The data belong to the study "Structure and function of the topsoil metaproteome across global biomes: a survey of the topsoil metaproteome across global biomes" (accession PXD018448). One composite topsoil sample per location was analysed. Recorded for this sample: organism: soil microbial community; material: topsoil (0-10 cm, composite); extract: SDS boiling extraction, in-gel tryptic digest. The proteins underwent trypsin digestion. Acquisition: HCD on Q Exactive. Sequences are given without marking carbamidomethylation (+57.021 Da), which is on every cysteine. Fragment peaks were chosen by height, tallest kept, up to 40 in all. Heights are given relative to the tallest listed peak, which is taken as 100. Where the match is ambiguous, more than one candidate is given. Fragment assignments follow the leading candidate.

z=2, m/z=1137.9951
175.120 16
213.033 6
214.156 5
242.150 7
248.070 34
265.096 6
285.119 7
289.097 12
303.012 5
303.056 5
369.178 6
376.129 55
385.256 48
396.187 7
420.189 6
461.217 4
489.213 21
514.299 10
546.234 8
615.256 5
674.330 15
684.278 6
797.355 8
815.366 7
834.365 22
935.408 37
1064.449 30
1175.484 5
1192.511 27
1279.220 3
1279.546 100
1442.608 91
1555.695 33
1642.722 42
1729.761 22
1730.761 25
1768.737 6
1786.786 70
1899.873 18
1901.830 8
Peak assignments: {"y1 +R": 175.120, "y3 +PI": 385.256, "y4 +E": 514.299, "y5 +C": 674.330, "y6 +C": 834.365, "y7 +T": 935.408, "y8 +E": 1064.449, "y9 +Q": 1192.511, "y10 +S": 1279.546, "y11 +Y": 1442.608, "y12 +L": 1555.695, "y13 +S": 1642.722, "y14 +S": 1729.761, "y15 +G": 1786.786, "y16 +L": 1899.873, "b2 +SC": 248.070, "b3 +Q": 376.129, "b4 +L": 489.213, "b5 +G": 546.234, "y9-17": 1175.484, "b6-18": 615.256, "b8-18": 815.366, "a4": 461.217, "QL-28 internal": 214.156, "QL internal": 242.150, "CQ internal": 289.097, "y14+i": 1730.761}
Suggested sequence: SCQLGSSLYSQETCCEPIR (confidence 99%)
PTMs: only the fixed ones; Chemical formula: C91H147N27O35S3; Precursor neutral mass: 2273.976 Da; Specificity: one end was not made by the enzyme; Residues the ladder does not order: S1-C2, P17-I18